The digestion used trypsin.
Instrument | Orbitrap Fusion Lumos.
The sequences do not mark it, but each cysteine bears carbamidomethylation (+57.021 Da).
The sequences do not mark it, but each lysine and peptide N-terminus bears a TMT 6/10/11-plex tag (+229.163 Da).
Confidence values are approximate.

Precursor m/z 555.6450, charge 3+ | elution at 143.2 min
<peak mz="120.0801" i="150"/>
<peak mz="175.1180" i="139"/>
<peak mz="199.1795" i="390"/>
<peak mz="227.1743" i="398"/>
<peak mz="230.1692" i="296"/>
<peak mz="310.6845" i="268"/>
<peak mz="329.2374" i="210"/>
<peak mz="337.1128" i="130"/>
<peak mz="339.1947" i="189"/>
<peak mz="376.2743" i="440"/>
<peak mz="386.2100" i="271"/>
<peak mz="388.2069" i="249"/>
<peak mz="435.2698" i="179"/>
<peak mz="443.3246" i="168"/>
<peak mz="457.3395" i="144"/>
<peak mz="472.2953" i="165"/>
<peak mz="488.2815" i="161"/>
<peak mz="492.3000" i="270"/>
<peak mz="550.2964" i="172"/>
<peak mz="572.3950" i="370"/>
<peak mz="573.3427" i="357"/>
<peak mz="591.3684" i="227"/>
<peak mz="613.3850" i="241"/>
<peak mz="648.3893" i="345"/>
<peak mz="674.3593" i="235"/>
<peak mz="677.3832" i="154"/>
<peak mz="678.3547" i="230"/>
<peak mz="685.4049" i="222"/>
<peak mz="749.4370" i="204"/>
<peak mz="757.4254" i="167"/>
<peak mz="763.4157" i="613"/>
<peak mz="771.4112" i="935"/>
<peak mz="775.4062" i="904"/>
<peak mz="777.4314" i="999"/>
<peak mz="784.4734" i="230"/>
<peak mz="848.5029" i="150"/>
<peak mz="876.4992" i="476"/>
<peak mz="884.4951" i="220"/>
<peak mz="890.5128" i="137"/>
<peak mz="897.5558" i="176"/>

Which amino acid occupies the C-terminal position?
Arginine, symbol R.

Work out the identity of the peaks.
175.1180: y1 | 435.2698: y3 | 550.2964: y4 | 678.3547: y5 | 775.4062: y6 | 388.2069: y6^2 | 329.2374: b1 | 492.3000: b2 | 591.3684: b3 | 648.3893: b4 | 777.4314: b5 | 890.5128: b6 | 749.4370: a5 | 120.0801: Imm-F | 230.1692: cleaved tag

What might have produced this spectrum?
- VYVGELPQDFLR (99%)

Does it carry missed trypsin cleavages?
There are none.

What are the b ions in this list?
b1, b2, b3, b4, b5 and b6.

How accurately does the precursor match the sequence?
Referenced to the computed m/z of 555.6452, the error is -0.3 ppm.